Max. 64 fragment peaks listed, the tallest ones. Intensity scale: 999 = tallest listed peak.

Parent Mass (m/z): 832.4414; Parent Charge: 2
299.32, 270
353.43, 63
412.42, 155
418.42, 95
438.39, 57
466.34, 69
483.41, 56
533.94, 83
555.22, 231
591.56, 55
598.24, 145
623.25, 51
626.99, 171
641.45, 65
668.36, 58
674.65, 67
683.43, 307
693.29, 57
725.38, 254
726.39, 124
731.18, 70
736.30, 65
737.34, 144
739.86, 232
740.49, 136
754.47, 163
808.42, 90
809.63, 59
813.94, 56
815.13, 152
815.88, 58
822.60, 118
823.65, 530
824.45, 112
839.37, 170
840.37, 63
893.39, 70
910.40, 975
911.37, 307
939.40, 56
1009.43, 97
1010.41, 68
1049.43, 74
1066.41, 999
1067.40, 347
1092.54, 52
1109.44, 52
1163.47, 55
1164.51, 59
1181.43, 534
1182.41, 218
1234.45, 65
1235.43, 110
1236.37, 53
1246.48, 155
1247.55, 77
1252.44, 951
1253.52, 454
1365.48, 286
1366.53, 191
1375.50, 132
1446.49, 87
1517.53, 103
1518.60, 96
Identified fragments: 418.42 = y4, 555.22 = y5 +H, 668.36 = y6 +L, 725.38 = y7 +G, 839.37 = y8 +N, 910.40 = y9 +A, 1009.43 = y10 +V, 1066.41 = y11 +G, 533.94 = y11²⁺, 1181.43 = y12 +D, 591.56 = y12²⁺, 1252.44 = y13 +A, 626.99 = y13²⁺, 1365.48 = y14 +I, 683.43 = y14²⁺, 739.86 = y15²⁺ +L, 299.32 = b3 +NAL, 412.42 = b4 +I, 483.41 = b5 +A, 598.24 = b6 +D, 754.47 = b8 +GV, 939.40 = b10 +AN, 1109.44 = b12 +GL, 1246.48 = b13 +H, 1375.50 = b14 +E, 1446.49 = b15 +A, 1517.53 = b16 +A, 893.39 = y9-NH3, 1049.43 = y11-NH3, 1163.47 = y12-H2O, 1164.51 = y12-NH3, 1234.45 = y13-H2O, 1235.43 = y13-NH3, 466.34 = b5-NH3, 736.30 = b8-H2O, 737.34 = b8-NH3, 808.42 = b9-NH3, 1092.54 = b12-NH3, 823.65 = prec-H2O²⁺, 726.39 = y7 isotope, 840.37 = y8 isotope, 911.37 = y9 isotope, 1010.41 = y10 isotope, 1067.40 = y11 isotope, 1182.41 = y12 isotope, 1236.37 = y13-NH3 isotope, 1247.55 = b13 isotope, 1253.52 = y13 isotope, 1366.53 = y14 isotope, 1518.60 = b16 isotope
Likeliest peptide: NALIADGVANGLHEAAK, confident, 99%
Modifications: none
Formula: C71H118N22O24
Error: -0.4 ppm
Share of listed intensity explained: 90%
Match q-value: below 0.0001
Order taken from the database: N1-A2

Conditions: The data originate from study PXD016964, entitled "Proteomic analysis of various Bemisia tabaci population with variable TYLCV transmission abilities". Sample source (organism): Bemisia tabaci. The sample: material: whole adult insects; medium: cotton seedlings. Enzyme: trypsin. For these measurements the instrument was LTQ Orbitrap Velos. Expect fragment mass errors of up to 0.5 m/z.